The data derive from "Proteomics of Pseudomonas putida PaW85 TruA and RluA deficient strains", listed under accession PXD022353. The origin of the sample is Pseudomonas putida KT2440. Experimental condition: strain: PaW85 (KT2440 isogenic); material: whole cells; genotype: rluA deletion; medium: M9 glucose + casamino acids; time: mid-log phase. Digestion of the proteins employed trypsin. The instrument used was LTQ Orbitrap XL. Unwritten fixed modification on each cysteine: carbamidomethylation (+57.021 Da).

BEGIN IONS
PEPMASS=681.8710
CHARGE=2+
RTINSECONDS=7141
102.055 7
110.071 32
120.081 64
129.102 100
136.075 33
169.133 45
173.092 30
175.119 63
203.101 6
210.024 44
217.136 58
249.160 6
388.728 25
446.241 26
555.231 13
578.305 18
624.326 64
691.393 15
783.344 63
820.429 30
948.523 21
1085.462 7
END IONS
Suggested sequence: TALEKELGAQFR (confidence 99%)
Mods: none
Matched intensity: 32%
Order taken from the database: T1-A2, L3-E4, G8-F11
Annotation:
m/z 102.055: Imm-E
m/z 120.081: Imm-F
m/z 173.092: b2
m/z 175.119: y1
m/z 578.305: y5
m/z 691.393: y6
m/z 820.429: y7
m/z 948.523: y8